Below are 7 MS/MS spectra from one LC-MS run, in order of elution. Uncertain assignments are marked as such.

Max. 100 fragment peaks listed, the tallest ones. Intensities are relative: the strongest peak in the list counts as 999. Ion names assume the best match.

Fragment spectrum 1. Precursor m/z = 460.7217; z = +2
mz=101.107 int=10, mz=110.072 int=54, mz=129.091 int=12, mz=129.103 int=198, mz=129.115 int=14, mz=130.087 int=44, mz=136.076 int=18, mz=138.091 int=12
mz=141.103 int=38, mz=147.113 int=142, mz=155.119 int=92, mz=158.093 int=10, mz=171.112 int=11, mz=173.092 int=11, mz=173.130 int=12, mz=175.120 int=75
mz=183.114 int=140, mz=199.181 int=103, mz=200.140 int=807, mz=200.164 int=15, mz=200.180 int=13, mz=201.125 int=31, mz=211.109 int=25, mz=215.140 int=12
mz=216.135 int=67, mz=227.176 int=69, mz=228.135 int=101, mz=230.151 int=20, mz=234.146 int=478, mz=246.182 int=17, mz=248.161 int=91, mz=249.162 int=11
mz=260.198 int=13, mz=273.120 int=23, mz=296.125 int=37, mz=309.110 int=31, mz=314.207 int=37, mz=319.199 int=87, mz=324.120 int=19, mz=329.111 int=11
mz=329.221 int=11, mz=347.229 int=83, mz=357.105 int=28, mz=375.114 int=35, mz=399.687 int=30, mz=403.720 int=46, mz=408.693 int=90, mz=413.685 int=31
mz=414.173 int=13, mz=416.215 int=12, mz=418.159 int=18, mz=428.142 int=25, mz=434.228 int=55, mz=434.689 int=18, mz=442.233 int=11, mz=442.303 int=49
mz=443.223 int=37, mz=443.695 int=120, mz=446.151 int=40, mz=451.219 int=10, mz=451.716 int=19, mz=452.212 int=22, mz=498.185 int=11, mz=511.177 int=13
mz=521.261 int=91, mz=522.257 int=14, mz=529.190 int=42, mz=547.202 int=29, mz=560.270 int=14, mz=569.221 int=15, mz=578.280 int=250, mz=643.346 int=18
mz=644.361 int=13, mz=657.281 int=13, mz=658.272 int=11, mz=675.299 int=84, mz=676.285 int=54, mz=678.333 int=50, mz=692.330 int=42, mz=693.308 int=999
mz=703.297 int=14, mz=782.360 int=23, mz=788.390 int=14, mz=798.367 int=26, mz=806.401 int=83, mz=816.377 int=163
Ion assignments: y(1) +K (147.113), y(2) +T (248.161), y(3) +A (319.199), y(4) +D (434.228), y(5) +S (521.261), y(6) +G (578.280), y(7) +N[+0.9840] (693.308), b(2) +NL (228.135), y(1)-H2O (129.103), y(1)-NH3 (130.087), y(2)-H2O (230.151), y(4)-H2O (416.215), y(6)-H2O (560.270), y(7)-H2O (675.299), y(7)-NH3 (676.285), b(2)-NH3 (211.109), a(2) (200.140), prec-H2O^2 (451.716), prec-NH3^2 (452.212), internal-AT (173.092), internal-N[+0.9840]GSD (375.114), K immonium (101.107)
Best hit: NLN[+0.9840]GSDATK (confidence 99%)
Modified residues: deamidation on N3
Bond coverage: 7 of 8

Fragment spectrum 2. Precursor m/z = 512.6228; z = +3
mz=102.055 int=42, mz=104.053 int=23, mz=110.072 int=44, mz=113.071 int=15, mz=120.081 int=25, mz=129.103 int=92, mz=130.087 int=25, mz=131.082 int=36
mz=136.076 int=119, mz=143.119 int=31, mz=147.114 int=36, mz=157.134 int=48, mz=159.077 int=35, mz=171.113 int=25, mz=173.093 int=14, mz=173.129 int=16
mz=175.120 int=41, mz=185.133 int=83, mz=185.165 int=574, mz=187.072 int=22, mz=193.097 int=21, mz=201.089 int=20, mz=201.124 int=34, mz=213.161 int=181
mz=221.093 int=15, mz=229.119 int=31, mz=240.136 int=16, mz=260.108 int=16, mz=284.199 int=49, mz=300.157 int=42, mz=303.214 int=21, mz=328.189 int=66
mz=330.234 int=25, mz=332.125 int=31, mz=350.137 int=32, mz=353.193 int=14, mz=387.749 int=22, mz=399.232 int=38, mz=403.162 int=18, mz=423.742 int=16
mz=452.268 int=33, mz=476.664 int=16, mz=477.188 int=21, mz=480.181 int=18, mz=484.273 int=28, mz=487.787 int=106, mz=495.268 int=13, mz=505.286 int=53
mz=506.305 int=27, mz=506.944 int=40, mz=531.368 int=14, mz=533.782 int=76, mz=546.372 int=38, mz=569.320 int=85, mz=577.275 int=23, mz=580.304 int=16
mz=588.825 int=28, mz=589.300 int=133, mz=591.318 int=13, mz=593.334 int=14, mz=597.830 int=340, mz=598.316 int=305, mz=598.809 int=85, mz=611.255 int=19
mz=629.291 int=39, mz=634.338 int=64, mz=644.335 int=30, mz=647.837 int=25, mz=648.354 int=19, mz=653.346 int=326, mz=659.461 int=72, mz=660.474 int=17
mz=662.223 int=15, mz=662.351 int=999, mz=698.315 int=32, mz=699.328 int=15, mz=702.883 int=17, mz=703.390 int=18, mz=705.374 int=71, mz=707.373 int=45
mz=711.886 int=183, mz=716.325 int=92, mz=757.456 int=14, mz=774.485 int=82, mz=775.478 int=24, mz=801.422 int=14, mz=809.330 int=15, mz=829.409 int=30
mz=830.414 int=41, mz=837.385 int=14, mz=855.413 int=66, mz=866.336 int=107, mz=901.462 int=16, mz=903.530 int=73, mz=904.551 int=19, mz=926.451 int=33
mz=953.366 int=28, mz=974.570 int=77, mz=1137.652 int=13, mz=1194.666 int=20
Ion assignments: y(1) +K (147.114), y(2) +R (303.214), y(4) +TK[+14.0157] (546.372), y(5) +I (659.461), y(5)^2 (330.234), y(6) +D (774.485), y(6)^2 (387.749), y(7) +E (903.530), y(7)^2 (452.268), y(8) +A (974.570), y(8)^2 (487.787), y(9)^2 +Y (569.320), y(10) +G (1194.666), y(10)^2 (597.830), y(11)^2 +E (662.351), y(12)^2 +V (711.886), b(2) +LV (213.161), y(1)-H2O (129.103), y(1)-NH3 (130.087), y(6)-NH3 (757.456), y(10)-H2O^2 (588.825), y(11)-H2O^2 (653.346), y(12)-H2O^2 (702.883), a(2) (185.165), prec-NH3^3 (506.944), internal-EG-CO (159.077), internal-AE-CO (173.093), internal-EG (187.072), internal-GY-CO (193.097), internal-AE (201.089), internal-VE-CO (201.124), internal-GY (221.093), internal-VE (229.119), internal-EGY-H2O (332.125), internal-EGY (350.137), E immonium (102.055), Y immonium (136.076), y(12)-H2O^2 13C (703.390)
Best hit: LVEGYAEDITK[+14.0157]RK (confidence 85%)
Modified residues: methylation on K11
Bond coverage: 11 of 12

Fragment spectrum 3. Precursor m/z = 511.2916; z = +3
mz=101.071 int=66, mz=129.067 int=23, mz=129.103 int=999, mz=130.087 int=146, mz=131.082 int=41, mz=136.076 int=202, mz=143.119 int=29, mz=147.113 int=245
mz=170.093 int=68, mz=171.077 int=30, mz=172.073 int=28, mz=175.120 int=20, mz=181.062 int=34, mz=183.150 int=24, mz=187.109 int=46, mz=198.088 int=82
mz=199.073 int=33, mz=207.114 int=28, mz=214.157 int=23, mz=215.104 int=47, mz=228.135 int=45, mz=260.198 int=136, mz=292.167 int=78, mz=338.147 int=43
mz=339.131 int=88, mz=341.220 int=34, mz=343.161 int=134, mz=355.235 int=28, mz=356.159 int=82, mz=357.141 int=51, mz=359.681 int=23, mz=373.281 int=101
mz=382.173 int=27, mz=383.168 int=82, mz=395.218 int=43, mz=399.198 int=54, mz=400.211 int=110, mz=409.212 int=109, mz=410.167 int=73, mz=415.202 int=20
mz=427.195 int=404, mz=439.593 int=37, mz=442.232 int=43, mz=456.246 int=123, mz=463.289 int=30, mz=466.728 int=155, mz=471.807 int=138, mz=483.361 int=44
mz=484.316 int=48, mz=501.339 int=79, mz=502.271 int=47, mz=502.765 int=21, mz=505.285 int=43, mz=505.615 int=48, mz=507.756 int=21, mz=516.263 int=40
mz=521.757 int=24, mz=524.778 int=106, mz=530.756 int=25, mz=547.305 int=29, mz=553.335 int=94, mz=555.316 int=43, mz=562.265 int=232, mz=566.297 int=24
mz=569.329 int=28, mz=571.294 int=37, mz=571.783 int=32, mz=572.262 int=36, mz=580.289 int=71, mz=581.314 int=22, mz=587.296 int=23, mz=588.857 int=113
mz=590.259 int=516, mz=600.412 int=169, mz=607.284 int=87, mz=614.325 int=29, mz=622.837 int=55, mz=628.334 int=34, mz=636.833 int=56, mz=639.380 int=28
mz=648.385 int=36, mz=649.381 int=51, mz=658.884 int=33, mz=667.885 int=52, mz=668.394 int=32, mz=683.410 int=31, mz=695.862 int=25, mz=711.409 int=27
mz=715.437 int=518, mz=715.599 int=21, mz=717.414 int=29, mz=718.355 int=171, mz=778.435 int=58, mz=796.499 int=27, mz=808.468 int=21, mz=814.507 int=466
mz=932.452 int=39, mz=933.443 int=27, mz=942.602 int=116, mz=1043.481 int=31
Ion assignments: y(1) +K (147.113), y(2) +L (260.198), y(3) +L (373.281), y(4) +Q (501.339), y(5) +V (600.412), y(6) +D (715.437), y(7) +V (814.507), y(8) +K (942.602), y(8)^2 (471.807), y(9)^2 +Y (553.335), y(10)^2 +A (588.857), y(11)^2 +T (639.380), y(12)^2 +G (667.885), b(2) +QS[-18.0106] (198.088), b(4) +GT (356.159), b(5) +A (427.195), b(6) +Y (590.259), b(7) +K (718.355), b(7)^2 (359.681), b(8)^2 +V (409.212), b(9) +D (932.452), b(9)^2 (466.728), b(10)^2 +V (516.263), b(11)^2 +Q (580.289), b(12)^2 +L (636.833), y(1)-H2O (129.103), y(1)-NH3 (130.087), y(4)-NH3 (484.316), y(7)-H2O (796.499), y(8)-NH3^2 (463.289), y(12)-H2O^2 (658.884), b(2)-NH3 (181.062), b(4)-H2O (338.147), b(4)-NH3 (339.131), b(5)-NH3 (410.167), b(8)-H2O^2 (400.211), b(10)-NH3^2 (507.756), b(11)-H2O^2 (571.294), b(11)-NH3^2 (571.783), a(1) (101.071), a(2) (170.093), a(5) (399.198), a(6) (562.265), prec-H2O^3 (505.285), prec-NH3^3 (505.615), internal-VD-CO (187.109), internal-VD (215.104), internal-VQ (228.135), internal-YK (292.167), internal-VQL (341.220), internal-DVQ (343.161), internal-QLL (355.235), internal-VDVQ (442.232), internal-DVQL (456.246), Y immonium (136.076)
Best hit: QS[-18.0106]GTAYKVDVQLLK (confidence 65%) or QSGT[-18.0106]AYKVDVQLLK (confidence 20%)

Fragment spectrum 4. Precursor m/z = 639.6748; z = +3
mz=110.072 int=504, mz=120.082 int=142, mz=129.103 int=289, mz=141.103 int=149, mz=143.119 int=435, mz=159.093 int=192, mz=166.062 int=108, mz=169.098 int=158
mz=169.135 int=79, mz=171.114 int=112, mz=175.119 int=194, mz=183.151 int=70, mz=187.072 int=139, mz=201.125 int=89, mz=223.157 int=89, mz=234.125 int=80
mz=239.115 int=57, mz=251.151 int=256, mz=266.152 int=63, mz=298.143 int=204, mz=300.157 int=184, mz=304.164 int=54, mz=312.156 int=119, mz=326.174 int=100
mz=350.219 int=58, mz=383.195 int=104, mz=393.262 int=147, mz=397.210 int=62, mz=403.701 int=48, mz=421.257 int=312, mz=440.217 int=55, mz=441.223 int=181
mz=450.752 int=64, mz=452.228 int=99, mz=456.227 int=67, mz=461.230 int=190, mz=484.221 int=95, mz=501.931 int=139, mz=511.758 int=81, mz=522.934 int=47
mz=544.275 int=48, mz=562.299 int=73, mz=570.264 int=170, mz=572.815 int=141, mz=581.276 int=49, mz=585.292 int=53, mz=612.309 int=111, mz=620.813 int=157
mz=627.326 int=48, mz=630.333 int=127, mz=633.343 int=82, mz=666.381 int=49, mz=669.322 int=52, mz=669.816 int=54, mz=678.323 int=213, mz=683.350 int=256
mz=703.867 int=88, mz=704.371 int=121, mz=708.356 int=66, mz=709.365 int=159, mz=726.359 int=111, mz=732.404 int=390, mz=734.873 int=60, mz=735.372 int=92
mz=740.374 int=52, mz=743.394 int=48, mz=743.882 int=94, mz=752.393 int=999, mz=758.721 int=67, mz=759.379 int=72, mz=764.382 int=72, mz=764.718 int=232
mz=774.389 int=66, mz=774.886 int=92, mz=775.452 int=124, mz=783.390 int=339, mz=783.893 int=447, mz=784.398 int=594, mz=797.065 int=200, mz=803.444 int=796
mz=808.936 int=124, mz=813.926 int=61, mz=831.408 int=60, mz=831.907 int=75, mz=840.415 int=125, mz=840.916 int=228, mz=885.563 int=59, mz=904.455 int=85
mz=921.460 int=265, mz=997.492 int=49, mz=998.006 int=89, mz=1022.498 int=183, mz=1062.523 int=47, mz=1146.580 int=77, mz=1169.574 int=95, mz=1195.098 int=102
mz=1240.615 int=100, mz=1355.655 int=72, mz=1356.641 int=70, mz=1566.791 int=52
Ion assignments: y(1) +R (175.119), y(9)^2 (572.815), y(10)^2 +D (630.333), y(11)^2 +F (703.867), y(12)^2 +P (752.393), y(13)^2 +L (808.936), b(2) +EG (187.072), b(3) +L (300.157), y(12)-H2O^2 (743.394), y(12)-NH3^2 (743.882), b(14)-H2O^2 (784.398), prec-H2O^3 (633.343), H immonium (110.072), F immonium (120.082), y(11)^2 13C (704.371)
Best hit: EGLLPFDEHLASYLRR at M+1 (confidence 90%)
Modified residues: none
Bond coverage: 7 of 15

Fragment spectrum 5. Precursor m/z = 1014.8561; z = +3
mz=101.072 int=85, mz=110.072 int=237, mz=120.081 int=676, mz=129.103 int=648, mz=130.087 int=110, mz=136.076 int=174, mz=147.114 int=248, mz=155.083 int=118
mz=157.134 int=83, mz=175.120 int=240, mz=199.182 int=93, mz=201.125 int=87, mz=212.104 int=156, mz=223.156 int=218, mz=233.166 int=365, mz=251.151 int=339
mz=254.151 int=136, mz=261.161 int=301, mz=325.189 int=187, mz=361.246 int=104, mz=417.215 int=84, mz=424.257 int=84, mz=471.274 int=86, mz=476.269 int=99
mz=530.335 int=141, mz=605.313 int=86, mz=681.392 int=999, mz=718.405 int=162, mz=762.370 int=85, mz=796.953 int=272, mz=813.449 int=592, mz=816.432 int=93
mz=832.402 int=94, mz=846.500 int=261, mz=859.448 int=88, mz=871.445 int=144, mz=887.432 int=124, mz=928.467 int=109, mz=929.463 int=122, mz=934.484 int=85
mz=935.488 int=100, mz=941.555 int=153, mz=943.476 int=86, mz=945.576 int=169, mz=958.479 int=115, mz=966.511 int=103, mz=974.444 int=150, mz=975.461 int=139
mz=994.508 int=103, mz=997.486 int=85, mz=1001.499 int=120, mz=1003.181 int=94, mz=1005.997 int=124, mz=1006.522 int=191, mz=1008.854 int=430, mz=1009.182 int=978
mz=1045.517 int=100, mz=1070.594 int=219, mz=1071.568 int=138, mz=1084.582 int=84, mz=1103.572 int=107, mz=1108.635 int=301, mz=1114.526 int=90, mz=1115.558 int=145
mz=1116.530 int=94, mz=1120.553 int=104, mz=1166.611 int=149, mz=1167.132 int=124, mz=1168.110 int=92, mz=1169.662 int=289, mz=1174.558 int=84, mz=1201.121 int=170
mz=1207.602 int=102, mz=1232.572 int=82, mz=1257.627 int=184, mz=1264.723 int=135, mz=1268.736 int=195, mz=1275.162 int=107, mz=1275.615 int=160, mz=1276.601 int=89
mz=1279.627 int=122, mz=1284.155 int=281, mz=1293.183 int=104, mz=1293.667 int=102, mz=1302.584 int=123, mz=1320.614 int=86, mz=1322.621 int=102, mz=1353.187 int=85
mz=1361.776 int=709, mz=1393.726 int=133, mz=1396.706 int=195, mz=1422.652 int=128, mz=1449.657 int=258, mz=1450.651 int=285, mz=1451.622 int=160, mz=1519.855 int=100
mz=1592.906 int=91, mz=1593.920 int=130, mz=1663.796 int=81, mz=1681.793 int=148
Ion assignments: y(1) +R (175.120), y(4) +EIL (530.335), y(7) +PAD (813.449), y(8) +K (941.555), y(8)^2 (471.274), y(9) +E (1070.594), y(10) +V (1169.662), y(11) +V (1268.736), y(14) +PNI (1592.906), y(14)^2 (796.953), b(2) +HL (251.151), b(12) (1114.526), b(14) +MG (1302.584), b(15) +F (1449.657), b(18)^2 +PNI (887.432), a(2) (223.156), prec-NH3^3 (1008.854), internal-PNI (325.189), internal-PNIV (424.257), H immonium (110.072), F immonium (120.081), prec-NH3^3 13C (1009.182), b(15) 13C (1450.651), y(14) 13C (1593.920)
Best hit: HLSFGGGTWGGGMGFPNIVVEKPADEILR at M+1 (confidence 80%) or HLSFGGGTWGGGMGFPN[+0.9840]IVVEKPADEILR (confidence 5%)

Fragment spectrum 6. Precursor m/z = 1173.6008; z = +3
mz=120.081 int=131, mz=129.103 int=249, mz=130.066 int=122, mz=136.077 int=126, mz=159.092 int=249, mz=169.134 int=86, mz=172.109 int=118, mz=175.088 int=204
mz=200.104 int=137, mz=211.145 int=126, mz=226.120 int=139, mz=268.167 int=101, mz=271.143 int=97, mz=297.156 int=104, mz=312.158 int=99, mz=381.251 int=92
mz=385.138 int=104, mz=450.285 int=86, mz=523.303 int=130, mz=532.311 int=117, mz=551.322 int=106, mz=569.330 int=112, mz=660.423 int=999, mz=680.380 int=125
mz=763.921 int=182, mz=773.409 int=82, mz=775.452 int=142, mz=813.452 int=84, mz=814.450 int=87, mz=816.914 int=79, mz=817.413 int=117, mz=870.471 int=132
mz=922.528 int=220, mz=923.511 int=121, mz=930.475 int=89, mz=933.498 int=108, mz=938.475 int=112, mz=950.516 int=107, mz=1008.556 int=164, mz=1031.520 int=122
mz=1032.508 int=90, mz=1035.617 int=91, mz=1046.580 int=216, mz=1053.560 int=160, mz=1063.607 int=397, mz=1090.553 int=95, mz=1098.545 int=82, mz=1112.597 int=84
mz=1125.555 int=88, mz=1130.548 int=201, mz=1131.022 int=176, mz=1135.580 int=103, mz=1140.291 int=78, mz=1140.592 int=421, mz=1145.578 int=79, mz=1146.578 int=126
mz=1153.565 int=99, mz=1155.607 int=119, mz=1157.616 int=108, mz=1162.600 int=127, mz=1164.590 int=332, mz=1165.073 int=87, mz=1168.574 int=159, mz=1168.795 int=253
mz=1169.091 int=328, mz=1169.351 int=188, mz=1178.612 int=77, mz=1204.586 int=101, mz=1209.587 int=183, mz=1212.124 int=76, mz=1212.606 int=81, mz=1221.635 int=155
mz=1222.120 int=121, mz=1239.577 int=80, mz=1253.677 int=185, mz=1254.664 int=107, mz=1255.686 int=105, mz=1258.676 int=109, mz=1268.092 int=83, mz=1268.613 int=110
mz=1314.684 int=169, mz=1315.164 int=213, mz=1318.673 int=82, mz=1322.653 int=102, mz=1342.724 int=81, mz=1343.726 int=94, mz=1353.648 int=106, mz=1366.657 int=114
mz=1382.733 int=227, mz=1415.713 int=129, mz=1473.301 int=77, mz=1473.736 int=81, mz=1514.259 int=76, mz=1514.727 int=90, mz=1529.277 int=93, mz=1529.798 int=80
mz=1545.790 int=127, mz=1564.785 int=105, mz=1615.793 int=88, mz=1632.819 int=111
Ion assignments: y(17)^2 (938.475), y(21)^2 (1130.548), y(23)^2 +AF (1239.577), y(24)^2 +G (1268.092), b(2) +IP (211.145), b(4) +VA (381.251), b(6) +ST (569.330), b(8) +LM (813.452), b(9) +G (870.471), b(13) (1258.676), y(1)-H2O (129.103), y(14)-CH4SO (1415.713), b(6)-H2O (551.322), F immonium (120.081), Y immonium (136.077), W immonium (159.092), b(8) 13C (814.450)
Best hit: IPVASTLMGLGAFPGDDPLWLGM[+15.9949]LGMHGTYAANK at M+1 (confidence 25%) or IPVASTLMGLGAFPGDDPLWLGMLGM[+15.9949]HGTYAANK at M+1 (confidence 25%) or IPVASTLMGLGAFP[+15.9949]GDDPLWLGMLGMHGTYAANK at M+1 (confidence 25%) or IPVASTLMGLGAFPGDDPLW[+15.9949]LGMLGMHGTYAANK at M+1 (confidence 5%)

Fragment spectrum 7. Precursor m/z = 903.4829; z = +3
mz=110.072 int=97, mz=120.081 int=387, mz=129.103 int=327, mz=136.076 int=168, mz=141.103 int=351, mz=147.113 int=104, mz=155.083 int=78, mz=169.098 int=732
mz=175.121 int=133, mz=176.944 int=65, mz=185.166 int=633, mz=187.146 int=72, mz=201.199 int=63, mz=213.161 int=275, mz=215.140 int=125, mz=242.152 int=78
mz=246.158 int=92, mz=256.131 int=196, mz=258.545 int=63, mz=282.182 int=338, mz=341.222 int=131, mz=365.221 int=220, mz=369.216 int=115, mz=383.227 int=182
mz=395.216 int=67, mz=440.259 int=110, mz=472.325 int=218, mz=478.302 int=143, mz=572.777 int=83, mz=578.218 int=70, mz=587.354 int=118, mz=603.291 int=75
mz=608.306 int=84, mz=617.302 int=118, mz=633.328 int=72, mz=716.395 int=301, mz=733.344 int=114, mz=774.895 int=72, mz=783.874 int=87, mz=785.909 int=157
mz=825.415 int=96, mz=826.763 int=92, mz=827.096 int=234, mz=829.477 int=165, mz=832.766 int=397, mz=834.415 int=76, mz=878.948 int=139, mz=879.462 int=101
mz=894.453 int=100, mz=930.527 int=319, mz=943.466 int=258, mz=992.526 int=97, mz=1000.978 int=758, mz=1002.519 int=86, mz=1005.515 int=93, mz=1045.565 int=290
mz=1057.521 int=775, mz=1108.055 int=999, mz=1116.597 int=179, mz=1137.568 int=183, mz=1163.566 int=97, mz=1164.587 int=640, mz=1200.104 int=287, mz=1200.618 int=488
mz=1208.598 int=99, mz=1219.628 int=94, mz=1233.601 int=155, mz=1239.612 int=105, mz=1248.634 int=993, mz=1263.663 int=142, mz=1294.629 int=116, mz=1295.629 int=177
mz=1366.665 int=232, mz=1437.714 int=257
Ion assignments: y(1) +R (175.121), y(2) +A (246.158), y(4) +IL (472.325), y(5) +D (587.354), y(6) +E (716.395), y(7) +L (829.477), y(8) +T (930.527), y(9) +D (1045.565), y(10) +A (1116.597), y(11) +F (1263.663), y(16)^2 (878.948), y(17)^2 +E (943.466), y(18)^2 +D (1000.978), y(19)^2 +I (1057.521), y(20)^2 +T (1108.055), y(21)^2 +L (1164.587), y(22)^2 +A (1200.104), y(23)^2 +P (1248.634), b(2) +LV (213.161), y(15)-H2O^2 (834.415), y(23)-H2O^2 (1239.612), a(2) (185.166), internal-PA-CO (141.103), internal-PA (169.098), internal-LT-CO (187.146), internal-LT (215.140), internal-PAL (282.182), F immonium (120.081)
Best hit: LVPALTIDEADLTAFADTLEDILAR with a sodium ion in place of a proton (+21.982 Da); the site is not settled (confidence 90%)

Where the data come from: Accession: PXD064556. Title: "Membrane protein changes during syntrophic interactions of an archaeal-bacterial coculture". Species listed for the study: Nitratidesulfovibrio vulgaris str. Hildenborough and Methanococcus maripaludis S2. The study examines how membrane proteins change when the methanogenic archaeon Methanococcus maripaludis grows in syntrophic coculture with the bacterium Desulfovibrio vulgaris. Monocultures of each partner and cocultures were grown anaerobically in CCMA medium to stationary phase, in 5 biological replicates each, and analysed by label-free proteomics. Experimental condition: material: whole cells; medium: CCMA medium, anaerobic, 37 °C; time: stationary phase. Digestion was done with trypsin. Instrument: Orbitrap Exploris 480, HCD.